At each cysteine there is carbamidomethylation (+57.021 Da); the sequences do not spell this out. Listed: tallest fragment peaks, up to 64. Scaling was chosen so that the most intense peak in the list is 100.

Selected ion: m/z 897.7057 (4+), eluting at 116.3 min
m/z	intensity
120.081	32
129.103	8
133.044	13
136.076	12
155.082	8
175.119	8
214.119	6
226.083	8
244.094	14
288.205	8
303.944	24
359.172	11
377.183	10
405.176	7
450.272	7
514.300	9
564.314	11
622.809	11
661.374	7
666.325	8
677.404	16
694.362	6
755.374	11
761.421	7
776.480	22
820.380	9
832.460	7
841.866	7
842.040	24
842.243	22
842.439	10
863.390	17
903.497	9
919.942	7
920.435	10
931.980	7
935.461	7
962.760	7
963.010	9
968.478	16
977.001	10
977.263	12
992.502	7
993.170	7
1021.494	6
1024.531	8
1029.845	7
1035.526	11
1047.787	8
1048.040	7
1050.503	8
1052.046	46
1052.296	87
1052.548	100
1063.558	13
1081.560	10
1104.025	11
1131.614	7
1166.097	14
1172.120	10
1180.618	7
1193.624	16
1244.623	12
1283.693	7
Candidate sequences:
1) ENLQQAQVRDPPLFLISCFSPSFHDFPELR (highly likely)
Mods: only the fixed ones
Chemical formula: C163H243N43O47S
Intensity explained: 18%
Protein match: Immunity-related GTPase family M protein 3 (Igtp, Q9DCE9)
Position in protein: 225-254
Taxon: Mus musculus
Observed mass: 3586.794 Da
What each peak is:
175.119  y1
288.205  y2
514.300  y4
661.374  y5
1244.623  y10
622.809  y10 2+
666.325  y11 2+
863.390  y14 2+
919.942  y15 2+
992.502  y25 3+
244.094  b2
226.083  b2-H2O
120.081  imm F
133.044  imm C(cam)

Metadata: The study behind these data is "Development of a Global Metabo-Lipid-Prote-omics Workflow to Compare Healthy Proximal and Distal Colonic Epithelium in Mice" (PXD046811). Species of origin: Mus musculus. Digest: trypsin. Mass spectrometer: Q Exactive HF-X. Fragmentation method: HCD.